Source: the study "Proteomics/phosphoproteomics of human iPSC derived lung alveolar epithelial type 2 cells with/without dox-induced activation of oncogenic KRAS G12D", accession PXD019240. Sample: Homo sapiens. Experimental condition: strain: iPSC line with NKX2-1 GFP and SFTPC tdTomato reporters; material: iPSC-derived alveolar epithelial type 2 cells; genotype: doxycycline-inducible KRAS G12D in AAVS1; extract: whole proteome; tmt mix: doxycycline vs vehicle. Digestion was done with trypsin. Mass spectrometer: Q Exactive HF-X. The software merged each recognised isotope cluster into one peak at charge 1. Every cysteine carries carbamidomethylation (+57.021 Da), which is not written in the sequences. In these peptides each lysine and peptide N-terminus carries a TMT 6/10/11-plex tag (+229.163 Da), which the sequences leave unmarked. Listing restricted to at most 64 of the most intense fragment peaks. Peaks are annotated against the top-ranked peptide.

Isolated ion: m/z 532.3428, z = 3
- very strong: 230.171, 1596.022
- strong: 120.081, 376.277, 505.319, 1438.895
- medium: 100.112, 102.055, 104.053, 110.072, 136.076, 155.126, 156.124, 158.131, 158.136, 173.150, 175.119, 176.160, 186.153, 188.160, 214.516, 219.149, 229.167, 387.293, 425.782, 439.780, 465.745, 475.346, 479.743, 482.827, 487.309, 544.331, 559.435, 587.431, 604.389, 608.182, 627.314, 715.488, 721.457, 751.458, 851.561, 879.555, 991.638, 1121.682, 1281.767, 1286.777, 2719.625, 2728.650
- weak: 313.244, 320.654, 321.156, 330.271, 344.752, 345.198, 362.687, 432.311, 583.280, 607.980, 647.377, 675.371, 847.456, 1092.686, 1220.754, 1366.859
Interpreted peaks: {"376.277": "y1 +K", "475.346": "y2 +V", "604.389": "y3 +E", "587.431": "b1 +K", "715.488": "b2 +Q", "439.780": "b3^2+ +Y", "991.638": "b4 +L", "559.435": "a1", "102.055": "imm E", "136.076": "imm Y", "230.171": "intact tag"}
Potential peptides:
* KQYLEVK 99%
Modified residues: only the fixed ones | Elemental formula: C66[13C]12H130N13[15N]3O18 | Calculated mass: 1594.0063 Da | Precursor error: +0.2 ppm | Explained intensity: 31% | Backbone bonds with an ion: 6 of 6 | Species: Homo sapiens | Measured neutral mass: 1594.007 Da